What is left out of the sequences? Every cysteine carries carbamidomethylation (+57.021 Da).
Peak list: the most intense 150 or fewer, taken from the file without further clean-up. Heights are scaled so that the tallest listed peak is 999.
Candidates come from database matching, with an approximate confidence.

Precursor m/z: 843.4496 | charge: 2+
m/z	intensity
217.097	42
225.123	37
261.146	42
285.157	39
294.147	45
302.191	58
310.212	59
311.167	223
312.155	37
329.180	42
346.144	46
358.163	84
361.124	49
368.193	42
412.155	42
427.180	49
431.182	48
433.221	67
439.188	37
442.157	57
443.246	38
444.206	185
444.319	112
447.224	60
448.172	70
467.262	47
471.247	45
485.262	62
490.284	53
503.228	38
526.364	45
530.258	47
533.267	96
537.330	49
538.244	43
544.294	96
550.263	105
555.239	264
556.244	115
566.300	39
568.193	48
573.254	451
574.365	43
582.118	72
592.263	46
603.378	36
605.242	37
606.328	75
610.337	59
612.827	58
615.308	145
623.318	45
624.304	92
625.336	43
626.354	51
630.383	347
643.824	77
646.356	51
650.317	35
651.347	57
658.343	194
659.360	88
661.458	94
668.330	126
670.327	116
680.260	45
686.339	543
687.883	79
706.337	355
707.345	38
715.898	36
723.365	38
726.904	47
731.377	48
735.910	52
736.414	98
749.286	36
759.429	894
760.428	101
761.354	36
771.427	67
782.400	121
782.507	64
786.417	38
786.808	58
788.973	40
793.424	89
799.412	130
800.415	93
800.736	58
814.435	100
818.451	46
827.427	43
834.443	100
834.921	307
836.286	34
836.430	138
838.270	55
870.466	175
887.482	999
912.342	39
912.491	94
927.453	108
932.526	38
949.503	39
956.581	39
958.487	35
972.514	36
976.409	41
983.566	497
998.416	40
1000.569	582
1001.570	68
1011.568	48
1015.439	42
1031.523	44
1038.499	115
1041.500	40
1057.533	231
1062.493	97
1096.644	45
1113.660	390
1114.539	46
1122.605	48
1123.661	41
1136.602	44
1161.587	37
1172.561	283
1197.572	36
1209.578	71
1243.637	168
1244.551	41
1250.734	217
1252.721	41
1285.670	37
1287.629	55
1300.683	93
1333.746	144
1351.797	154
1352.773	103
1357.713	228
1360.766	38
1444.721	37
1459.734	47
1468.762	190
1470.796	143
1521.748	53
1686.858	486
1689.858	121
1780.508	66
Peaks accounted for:
887.48 → y_8
759.43 → y_7
1000.57 → y_9
686.34 → b_6
573.25 → b_5
1113.66 → y_10
630.38 → y_6
555.24 → b_5-H2O
1357.71 → y_12
311.17 → b_3-H2O
658.34 → a_6
1468.76 → b_13
444.21 → b_4
870.47 → y_8-NH3
1470.80 → y_13
799.41 → b_7
668.33 → b_6-H2O
782.40 → b_7-NH3
556.24 → b_5-H2O M+1
1038.50 → b_9-H2O
444.32 → y_4
760.43 → y_7 M+1
834.44 → precursor-H2O^2
800.42 → b_7 M+1
358.16 → int IDE
1001.57 → y_9 M+1
771.43 → a_7
735.91 → y_13^2
427.18 → b_4-NH3
726.90 → y_13-H2O^2
471.25 → int IDEL
1096.64 → y_10-NH3
329.18 → b_3
786.42 → y_14^2
312.16 → b_3-NH3
Suggested sequence: NTIDELLQEGELLAK
P(correct): 99%
Chemical formula: C73H124N18O27
Share of listed intensity explained: 46%
From protein: histidine kinase (SAMN05444388_101500, A0A1M5GP24)
Location: 515-529
Organism: Flavobacterium johnsoniae
Measured neutral mass: 1684.885 Da

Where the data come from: Sample: Flavobacterium johnsoniae. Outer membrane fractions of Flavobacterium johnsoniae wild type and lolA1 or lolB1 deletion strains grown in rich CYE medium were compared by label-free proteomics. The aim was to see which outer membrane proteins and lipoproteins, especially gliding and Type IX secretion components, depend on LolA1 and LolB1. Protein digestion was performed with trypsin. The experiment used timsTOF Pro as its mass spectrometer.